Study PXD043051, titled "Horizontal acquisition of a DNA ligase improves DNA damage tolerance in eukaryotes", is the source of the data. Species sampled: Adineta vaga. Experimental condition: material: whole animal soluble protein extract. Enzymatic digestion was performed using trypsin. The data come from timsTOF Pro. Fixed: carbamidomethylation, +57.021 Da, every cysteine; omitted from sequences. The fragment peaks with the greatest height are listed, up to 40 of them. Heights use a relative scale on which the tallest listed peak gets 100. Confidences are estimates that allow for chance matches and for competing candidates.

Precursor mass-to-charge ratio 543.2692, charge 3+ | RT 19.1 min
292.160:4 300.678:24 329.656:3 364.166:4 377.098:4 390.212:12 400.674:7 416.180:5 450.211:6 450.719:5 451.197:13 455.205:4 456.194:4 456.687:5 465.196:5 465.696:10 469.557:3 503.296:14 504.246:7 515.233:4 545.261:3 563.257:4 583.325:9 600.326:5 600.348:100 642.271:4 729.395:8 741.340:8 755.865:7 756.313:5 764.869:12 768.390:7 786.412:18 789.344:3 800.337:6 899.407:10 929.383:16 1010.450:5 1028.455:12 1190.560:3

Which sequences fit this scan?
VPGKDDETGEPLSQR 99%

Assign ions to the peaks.
300.678 is y5^2; 390.212 is y3; 416.180 is int GKDD; 450.211 is b9^2; 503.296 is y4; 563.257 is b11^2; 583.325 is y5-NH3; 600.348 is y5; 642.271 is int PGKDDE; 729.395 is y6; 741.340 is b7; 755.865 is y14-H2O^2; 764.869 is y14^2; 786.412 is y7; 899.407 is b9; 1010.450 is b10-H2O; 1028.455 is b10

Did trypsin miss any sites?
Uncut after K4; total 1.

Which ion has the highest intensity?
m/z 600.348 is identified as y5, representing the last 5 residues (PLSQR), charge 1+.

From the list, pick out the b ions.
b7, b9, b10 and b11.

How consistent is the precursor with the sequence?
Expected m/z 543.2689; deviation +0.5 ppm.